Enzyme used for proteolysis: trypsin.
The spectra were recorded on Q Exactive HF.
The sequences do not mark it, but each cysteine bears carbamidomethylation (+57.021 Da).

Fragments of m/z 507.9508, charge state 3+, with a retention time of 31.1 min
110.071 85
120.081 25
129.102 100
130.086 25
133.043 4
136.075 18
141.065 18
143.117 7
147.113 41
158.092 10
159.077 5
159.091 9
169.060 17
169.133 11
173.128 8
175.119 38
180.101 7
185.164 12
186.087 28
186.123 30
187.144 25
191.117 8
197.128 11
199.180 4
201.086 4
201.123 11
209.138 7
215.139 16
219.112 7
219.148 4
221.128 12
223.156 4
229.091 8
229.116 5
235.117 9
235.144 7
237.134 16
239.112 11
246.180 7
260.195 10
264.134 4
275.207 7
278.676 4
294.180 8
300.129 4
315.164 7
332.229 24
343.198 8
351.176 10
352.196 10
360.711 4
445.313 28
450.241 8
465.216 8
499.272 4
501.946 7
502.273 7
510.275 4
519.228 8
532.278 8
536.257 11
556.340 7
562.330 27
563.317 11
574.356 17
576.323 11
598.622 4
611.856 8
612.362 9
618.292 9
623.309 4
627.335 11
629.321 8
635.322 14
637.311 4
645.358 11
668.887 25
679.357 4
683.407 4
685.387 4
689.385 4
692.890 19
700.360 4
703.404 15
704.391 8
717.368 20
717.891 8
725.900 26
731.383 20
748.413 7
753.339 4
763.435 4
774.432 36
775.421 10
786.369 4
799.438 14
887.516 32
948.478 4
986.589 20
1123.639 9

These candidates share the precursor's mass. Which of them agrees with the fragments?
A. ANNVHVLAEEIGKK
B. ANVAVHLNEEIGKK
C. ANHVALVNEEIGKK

A, ANNVHVLAEEIGKK. In terms of matched b and y ions, the counts are 22 for A, 12 for B and 12 for C.

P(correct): 99%
Identified fragments: 129.10 y1-H2O, 110.07 imm(H), 147.11 y1, 774.43 y7, 887.52 y8, 186.12 int GK, 445.31 y4, 186.09 b2, 562.33 y10++, 725.90 y13++, 130.09 y1-NH3, 668.89 y12++, 332.23 y3, 731.38 b7-NH3, 986.59 y9, 574.36 y5, 169.06 b2-NH3, 237.13 int VH, 703.40 y6, 635.32 b6, 536.26 b5, 351.18 int NVH, 158.09 a2, 352.20 y6++, 612.36 y11++ isotope, 618.29 b6-NH3, 1123.64 y10, 611.86 y11++, 450.24 int NVHV, 519.23 b5-NH3, 229.09 int NN, 343.20 y6-H2O++, 465.22 int NNVH, 275.21 y2, 209.14 int VH-CO, 502.27 parent-NH3+++, 556.34 y5-H2O, 501.95 parent-H2O+++, 748.41 b7, 201.09 int AE, 223.16 y4++, 278.68 y5-H2O++, 948.48 b9, 679.36 b13-H2O++, 685.39 y6-H2O, 300.13 b3